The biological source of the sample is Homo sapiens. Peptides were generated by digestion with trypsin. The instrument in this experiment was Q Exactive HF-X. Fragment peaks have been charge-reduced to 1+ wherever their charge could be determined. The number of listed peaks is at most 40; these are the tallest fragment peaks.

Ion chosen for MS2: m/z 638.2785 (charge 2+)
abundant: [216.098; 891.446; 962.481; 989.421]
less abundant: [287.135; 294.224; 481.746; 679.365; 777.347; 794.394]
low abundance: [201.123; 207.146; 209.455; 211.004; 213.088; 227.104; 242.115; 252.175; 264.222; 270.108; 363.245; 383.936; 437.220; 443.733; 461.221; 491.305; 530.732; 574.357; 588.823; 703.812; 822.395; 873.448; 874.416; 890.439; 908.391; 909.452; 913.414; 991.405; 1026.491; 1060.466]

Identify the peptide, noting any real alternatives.
SQAPDGMQS[Phospho]LR[Label:13C(6)], firm

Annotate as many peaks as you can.
y8-H3PO4 = 891.446, b2 = 216.098, y9-H3PO4 = 962.481, y8 = 989.421, y6-H3PO4 = 679.365, b3 = 287.135, y7-H3PO4 = 794.394, y6 = 777.347, y9-H3PO4(2+) = 481.746, y2 = 294.224, y9 = 1060.466, b3-NH3 = 270.108, y4-H3PO4 = 491.305, y9(2+) = 530.732, internal-PD = 213.088, y3-H3PO4 = 363.245, y3 = 461.221

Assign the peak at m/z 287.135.
Assignment for m/z 287.135: b3, i.e. the first 3 residues (SQA), charge 1+.